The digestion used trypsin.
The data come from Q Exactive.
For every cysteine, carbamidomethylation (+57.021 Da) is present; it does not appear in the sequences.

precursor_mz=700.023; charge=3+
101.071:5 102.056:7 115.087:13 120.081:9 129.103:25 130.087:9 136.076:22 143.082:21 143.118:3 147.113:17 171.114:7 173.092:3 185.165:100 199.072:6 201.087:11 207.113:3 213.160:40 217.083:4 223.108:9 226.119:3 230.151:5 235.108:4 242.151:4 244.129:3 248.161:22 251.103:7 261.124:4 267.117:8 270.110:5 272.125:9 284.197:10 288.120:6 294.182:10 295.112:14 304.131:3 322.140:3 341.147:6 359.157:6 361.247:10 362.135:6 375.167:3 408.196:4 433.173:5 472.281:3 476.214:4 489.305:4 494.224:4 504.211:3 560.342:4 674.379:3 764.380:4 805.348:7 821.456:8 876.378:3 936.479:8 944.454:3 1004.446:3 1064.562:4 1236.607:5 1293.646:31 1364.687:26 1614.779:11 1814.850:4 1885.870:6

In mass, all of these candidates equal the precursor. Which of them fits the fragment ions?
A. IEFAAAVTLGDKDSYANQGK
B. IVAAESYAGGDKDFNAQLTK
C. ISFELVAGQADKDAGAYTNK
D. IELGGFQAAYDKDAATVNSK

B, that is, IVAAESYAGGDKDFNAQLTK.

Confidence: 0.99
Fragment ions: 101.071 [imm. Q], 102.056 [imm. E], 115.087 [internal AA-CO], 120.081 [imm. F], 129.103 [y1-H2O+], 130.087 [y1-NH3+], 136.076 [imm. Y], 143.082 [internal AA], 143.118 [internal VA-CO], 147.113 [y1+], 171.114 [internal VA], 173.092 [internal AE-CO], 185.165 [a2+], 199.072 [internal ES-H2O], 201.087 [internal AE], 207.113 [internal YA-CO], 213.160 [b2+], 217.083 [internal ES], 223.108 [internal SY-CO], 230.151 [y2-H2O+], 235.108 [internal YA], 242.151 [internal QL], 244.129 [internal DK], 248.161 [y2+], 251.103 [internal SY], 270.110 [internal AES-H2O], 272.125 [internal AAE], 284.197 [b3+], 288.120 [internal AES], 304.131 [internal SYA-H2O], 322.140 [internal SYA], 359.157 [internal DKD], 361.247 [y3+], 472.281 [y4-NH3+], 489.305 [y4+], 560.342 [y5+], 674.379 [y6+], 764.380 [y14++], 821.456 [y7+], 936.479 [y8+], 1064.562 [y9+], 1236.607 [y11+], 1293.646 [y12+], 1364.687 [y13+], 1614.779 [y15+], 1814.850 [y17+], 1885.870 [y18+]